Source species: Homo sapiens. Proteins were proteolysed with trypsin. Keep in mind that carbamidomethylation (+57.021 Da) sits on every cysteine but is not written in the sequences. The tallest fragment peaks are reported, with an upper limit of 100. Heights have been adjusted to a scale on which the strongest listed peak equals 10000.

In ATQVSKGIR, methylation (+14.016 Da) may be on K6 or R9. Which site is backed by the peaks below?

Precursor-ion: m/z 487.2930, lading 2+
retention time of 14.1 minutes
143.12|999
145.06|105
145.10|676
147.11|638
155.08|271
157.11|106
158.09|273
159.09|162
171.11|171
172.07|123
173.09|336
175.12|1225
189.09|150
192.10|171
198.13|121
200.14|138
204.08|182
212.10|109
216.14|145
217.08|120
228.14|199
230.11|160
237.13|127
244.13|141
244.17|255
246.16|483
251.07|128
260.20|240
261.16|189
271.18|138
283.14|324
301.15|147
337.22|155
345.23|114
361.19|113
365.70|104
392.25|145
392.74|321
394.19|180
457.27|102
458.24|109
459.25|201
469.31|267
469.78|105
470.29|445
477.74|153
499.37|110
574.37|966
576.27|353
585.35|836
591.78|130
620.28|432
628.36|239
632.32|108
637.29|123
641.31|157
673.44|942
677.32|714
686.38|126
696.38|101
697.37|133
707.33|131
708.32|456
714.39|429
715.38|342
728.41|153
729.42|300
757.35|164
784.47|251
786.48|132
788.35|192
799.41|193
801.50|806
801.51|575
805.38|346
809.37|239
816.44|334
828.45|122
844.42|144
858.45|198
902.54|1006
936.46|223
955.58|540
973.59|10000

The ions y1 at 175.12, y3 at 345.23 and b7 at 686.38 fit K6 and not R9. It is on K6, making the peptide ATQVSK(+14.02)GIR.

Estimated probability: 90%
Annotation: 145.10 a2; 155.08 b2-H2O; 157.11 y1-H2O; 158.09 y1-NH3; 173.09 b2; 175.12 y1; 244.17 y4++; 271.18 y2-NH3; 283.14 b3-H2O; 301.15 b3; 337.22 y6++; 345.23 y3; 392.25 y7-H2O++; 392.74 y7-NH3++; 574.37 y5; 673.44 y6; 686.38 b7; 784.47 y7-NH3; 801.50 y7; 902.54 y8